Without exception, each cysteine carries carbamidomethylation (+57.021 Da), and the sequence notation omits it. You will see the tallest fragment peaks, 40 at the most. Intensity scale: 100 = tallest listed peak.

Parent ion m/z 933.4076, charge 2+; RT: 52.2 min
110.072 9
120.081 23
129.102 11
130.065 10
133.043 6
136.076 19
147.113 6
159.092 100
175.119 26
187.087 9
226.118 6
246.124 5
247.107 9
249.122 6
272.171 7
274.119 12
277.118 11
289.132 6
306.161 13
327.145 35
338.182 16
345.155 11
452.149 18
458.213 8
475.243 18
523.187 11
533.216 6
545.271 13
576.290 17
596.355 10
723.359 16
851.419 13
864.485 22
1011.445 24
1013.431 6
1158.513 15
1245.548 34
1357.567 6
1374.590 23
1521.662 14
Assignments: 175.119 y1 +R; 338.182 y2 +Y; 475.243 y3 +H; 576.290 y4 +T; 723.359 y5 +F; 851.419 y6 +Q; 1011.445 y7 +C; 1158.513 y8 +F; 1245.548 y9 +S; 1374.590 y10 +E; 1521.662 y11 +F; 345.155 b3 +ASW; 458.213 y3-NH3; 1357.567 y10-NH3; 327.145 b3-H2O; 246.124 internal-SW-CO; 249.122 internal-FT; 274.119 internal-SW; 277.118 internal-FE; 110.072 immonium H; 120.081 immonium F; 133.043 immonium C(cam); 136.076 immonium Y; 159.092 immonium W
Best match: ASWFESFCQFTHYR
Estimated confidence: 0.99
Alternative assignments: n/a
Modified residues: only the fixed ones; Molecular formula: C87H112N22O23S; Error: +0.8 ppm; Protein match: Acrosin-binding protein (ACRBP, Q8NEB7); Position in protein: 97-110; Species: Homo sapiens; Observed mass: 1864.801 Da

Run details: The sample under study is from Homo sapiens. The sample: material: ejaculated spermatozoa. These are HCD spectra.